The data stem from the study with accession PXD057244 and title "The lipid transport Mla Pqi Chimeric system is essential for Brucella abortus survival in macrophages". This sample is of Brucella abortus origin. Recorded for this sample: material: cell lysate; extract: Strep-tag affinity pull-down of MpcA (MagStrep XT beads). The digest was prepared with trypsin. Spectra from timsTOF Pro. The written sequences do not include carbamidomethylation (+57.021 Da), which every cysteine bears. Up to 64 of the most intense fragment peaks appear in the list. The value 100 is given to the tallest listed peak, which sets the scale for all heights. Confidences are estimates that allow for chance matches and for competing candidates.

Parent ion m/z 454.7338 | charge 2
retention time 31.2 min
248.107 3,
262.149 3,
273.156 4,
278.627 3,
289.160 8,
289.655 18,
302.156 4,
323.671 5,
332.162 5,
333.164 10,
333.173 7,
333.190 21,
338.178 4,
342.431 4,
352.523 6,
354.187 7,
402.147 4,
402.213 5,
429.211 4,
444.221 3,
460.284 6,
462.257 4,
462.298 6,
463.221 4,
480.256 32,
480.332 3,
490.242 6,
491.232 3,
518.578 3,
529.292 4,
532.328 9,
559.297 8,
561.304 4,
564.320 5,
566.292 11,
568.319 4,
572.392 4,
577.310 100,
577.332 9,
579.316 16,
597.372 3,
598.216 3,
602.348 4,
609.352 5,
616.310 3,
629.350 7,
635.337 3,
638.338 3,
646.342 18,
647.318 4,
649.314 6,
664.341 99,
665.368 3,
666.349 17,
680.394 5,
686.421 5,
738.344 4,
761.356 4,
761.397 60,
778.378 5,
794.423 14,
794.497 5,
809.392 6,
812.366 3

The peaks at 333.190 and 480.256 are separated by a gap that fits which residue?
A difference of 147.066 is observed; it matches phenylalanine (F), residue mass 147.068.

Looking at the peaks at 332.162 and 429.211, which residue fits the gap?
For a gap of 97.049, the match is proline (P), with residue mass 97.053.

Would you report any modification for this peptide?
No, none.

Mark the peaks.
m/z 262.149: y2
m/z 289.160: y5^2
m/z 323.671: y6-18^2
m/z 332.162: b3
m/z 333.190: y3
m/z 429.211: b4
m/z 463.221: y4-17
m/z 480.256: y4
m/z 559.297: y5-18
m/z 577.310: y5
m/z 646.342: y6-18
m/z 647.318: b6
m/z 664.341: y6
m/z 761.397: y7

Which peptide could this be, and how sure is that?
FPSPFASR, probability 99%

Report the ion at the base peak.
You are looking at y5 at m/z 577.310, which corresponds to the last 5 residues (PFASR), charge 1+.

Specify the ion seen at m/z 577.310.
The peak at m/z 577.310 comes from y5, that is, the last 5 residues (PFASR), charge 1+.

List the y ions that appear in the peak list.
y2, y3, y4, y5, y6 and y7.